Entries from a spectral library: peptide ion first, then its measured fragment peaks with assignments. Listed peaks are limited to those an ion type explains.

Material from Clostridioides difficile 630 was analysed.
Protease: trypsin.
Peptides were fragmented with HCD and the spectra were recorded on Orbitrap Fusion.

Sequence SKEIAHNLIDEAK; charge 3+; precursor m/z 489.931
147.1126/69 y1
173.0921/39 b3 2+
199.1095/21 b2-NH3
200.1402/28 y2-H2O
201.1236/100 y2-NH3
216.1346/28 b2
218.1488/82 y2
462.2242/26 y4
470.2531/26 y8 2+
575.3083/40 y5
618.3243/32 y11-NH3 2+
688.3931/26 y6
802.4416/65 y7
939.4805/27 y8
Chance of being right: 99%

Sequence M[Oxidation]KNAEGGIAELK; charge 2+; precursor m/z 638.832
147.1128/65 y1
212.1384/73 b2-CH4SO
242.1881/14 y2-H2O
259.1122/17 b2-NH3
260.1960/68 y2
276.1374/51 b2
371.2323/16 y3-H2O
390.1831/29 b3
460.2765/29 y4
687.3992/67 y7
816.4501/48 y8
887.4831/77 y9
983.5175/18 y10-H2O
1001.5263/100 y10
1017.4550/26 b10
Chance of being right: 99%

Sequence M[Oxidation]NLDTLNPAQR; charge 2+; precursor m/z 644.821
175.1189/17 y1
198.0877/13 b2-CH4SO
245.0589/12 b2-NH3
262.0857/57 b2
283.1401/6 NPA internal
286.1511/5 y2-NH3
303.1777/7 y2
311.1708/15 b3-CH4SO
358.1437/8 b3-NH3
375.1696/25 b3
454.2424/16 y4-NH3
471.2675/71 y4
490.1973/7 b4
568.2897/9 y5-NH3
585.3110/44 y5
698.3962/31 y6
799.4423/61 y7
896.4639/10 y8-H2O
897.4489/6 y8-NH3
914.4687/100 y8
1027.5546/35 y9
1141.5930/11 y10
Chance of being right: 99%